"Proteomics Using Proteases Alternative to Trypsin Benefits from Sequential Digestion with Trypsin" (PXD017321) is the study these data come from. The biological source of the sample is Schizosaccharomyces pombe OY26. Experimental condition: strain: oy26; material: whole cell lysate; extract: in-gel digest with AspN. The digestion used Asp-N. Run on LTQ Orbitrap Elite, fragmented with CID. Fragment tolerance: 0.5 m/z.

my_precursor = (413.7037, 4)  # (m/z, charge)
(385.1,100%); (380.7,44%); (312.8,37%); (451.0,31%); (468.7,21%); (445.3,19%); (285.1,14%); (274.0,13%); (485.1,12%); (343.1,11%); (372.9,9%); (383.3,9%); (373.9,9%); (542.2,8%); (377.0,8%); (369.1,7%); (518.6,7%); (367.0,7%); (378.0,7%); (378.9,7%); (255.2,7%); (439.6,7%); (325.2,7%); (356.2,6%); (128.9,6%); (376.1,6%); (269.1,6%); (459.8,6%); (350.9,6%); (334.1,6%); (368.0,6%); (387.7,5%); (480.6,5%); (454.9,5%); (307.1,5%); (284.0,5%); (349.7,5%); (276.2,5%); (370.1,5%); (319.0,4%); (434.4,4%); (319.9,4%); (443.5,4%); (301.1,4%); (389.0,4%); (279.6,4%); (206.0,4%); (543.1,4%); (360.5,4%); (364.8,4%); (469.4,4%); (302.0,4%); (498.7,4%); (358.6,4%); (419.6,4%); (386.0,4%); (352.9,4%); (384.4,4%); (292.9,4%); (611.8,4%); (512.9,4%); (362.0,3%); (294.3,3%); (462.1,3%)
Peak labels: 343.1 y6++; 468.7 y8++ +HD; 312.8 y8+++; 451.0 y12+++; 485.1 b8++; 542.2 b9++ +D; 274.0 y2 or a2
First choice: DWKASKHDDGTHRV (99%)
PTMs: none
Mass error: -0.3 ppm
Intensity explained: 23%
Bonds covered: 4 of 13
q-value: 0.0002
Taxon: Schizosaccharomyces pombe
Neutral mass: 1650.786 Da